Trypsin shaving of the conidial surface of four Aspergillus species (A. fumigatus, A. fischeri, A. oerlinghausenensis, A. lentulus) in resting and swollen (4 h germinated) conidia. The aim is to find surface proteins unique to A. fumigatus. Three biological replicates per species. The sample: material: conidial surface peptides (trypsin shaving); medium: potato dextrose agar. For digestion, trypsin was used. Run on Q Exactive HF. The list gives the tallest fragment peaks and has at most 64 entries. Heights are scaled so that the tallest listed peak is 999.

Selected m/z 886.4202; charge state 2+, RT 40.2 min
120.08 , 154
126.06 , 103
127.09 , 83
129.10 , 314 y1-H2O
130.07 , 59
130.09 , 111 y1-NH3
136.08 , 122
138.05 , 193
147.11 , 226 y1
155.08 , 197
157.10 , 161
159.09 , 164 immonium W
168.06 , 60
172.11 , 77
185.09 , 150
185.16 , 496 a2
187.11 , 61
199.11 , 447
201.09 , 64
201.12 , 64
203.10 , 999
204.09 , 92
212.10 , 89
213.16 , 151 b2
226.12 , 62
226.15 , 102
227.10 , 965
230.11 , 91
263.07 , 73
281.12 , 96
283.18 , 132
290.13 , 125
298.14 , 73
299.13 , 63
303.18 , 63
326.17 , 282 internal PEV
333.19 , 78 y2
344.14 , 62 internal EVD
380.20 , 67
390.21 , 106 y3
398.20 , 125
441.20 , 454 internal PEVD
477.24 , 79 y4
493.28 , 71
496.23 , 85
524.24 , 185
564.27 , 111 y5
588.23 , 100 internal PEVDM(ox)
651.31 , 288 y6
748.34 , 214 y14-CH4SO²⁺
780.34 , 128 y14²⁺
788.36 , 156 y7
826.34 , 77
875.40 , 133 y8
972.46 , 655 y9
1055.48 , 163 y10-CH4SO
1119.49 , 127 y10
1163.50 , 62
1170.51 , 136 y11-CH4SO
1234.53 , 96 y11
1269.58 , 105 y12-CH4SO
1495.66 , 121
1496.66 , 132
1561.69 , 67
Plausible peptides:
1. VIPEVDM(ox)PSHSSSGWK (0.99)
Calculated monoisotopic mass: 1770.8247 Da | Precursor mass error: +0.7 ppm | Share of listed intensity explained: 45% | Backbone bonds with an ion: 12 of 15 | Measured neutral mass: 1770.826 Da | Order not fixed by the main ion series: V1-I2, P3-V5